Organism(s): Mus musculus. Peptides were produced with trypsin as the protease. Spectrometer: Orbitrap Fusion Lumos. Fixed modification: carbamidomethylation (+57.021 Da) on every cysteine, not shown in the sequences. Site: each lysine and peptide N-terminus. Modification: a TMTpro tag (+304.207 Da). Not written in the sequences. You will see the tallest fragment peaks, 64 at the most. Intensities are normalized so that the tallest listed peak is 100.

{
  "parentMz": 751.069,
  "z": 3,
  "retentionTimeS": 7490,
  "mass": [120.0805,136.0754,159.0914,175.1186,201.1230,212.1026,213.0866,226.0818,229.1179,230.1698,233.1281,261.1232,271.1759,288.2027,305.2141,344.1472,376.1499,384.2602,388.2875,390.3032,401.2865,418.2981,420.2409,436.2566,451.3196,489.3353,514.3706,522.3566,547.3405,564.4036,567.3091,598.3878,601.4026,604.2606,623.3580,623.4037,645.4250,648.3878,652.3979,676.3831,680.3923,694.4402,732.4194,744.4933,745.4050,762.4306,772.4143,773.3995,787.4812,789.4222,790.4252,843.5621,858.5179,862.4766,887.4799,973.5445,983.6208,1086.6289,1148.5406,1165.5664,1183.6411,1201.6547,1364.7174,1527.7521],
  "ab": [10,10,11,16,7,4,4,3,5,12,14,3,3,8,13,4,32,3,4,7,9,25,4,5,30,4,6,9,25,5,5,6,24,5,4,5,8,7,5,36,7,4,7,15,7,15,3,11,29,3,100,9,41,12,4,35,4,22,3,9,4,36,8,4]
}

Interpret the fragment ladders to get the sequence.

The precursor's neutral mass is 2250.185 Da, given m/z 751.069 and charge 3+.

y fragments, read from the C-terminus, starting with one water and one proton (19.018):
y1 175.1186: +156.1008 = R
y2 288.2027: +113.0841 = L/I
y3 401.2865: +113.0838 = L/I
y4 514.3706: +113.0841 = L/I
y5 601.4026: +87.0320 = S
y6 787.4812: +186.0786 = W
y7 858.5179: +71.0367 = A
y8 973.5445: +115.0266 = D
y9 1086.6289: +113.0844 = L/I
y10 1201.6547: +115.0258 = D
y11 1364.7174: +163.0627 = Y
Subtract the last y ion from the whole peptide (MH+): 886.48 = a gap that this step does not resolve

The b series goes from the N-terminus, and its starting value is a proton (1.007):
b1 418.2981: +417.2908 = L/I with the terminal +304.21
b2 547.3405: +129.0424 = E
b3 676.3831: +129.0426 = E
b4 790.4252: +114.0421 = N
b5 887.4799: +97.0547 = P
b7 1165.5664: +278.0865 = a gap that fits D + Y, or M + M(+15.99) (order open)

So the match is LEENPYDLDAWSILIR, and its mass works out to 2250.186 Da. The mass differences alone cannot distinguish L from I.

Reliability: almost certain
Peak annotations: 136.0754 = imm(Y), 159.0914 = imm(W), 175.1186 = y1, 201.1230 = int SI, 212.1026 = int NP, 229.1179 = int DL, 233.1281 = int PY-CO, 261.1232 = int PY, 271.1759 = y2-NH3, 288.2027 = y2, 305.2141 = cleaved tag, 344.1472 = int DLD, 376.1499 = int PYD, 384.2602 = y3-NH3, 390.3032 = a1, 401.2865 = y3, 418.2981 = b1, 514.3706 = y4, 547.3405 = b2, 601.4026 = y5, 604.2606 = int PYDLD, 648.3878 = a3, 676.3831 = b3, 762.4306 = a4, 772.4143 = b4-H2O, 773.3995 = b4-NH3, 787.4812 = y6, 790.4252 = b4, 858.5179 = y7, 887.4799 = b5, 973.5445 = y8, 1086.6289 = y9, 1148.5406 = b7-NH3, 1165.5664 = b7, 1183.6411 = y10-H2O, 1201.6547 = y10, 1364.7174 = y11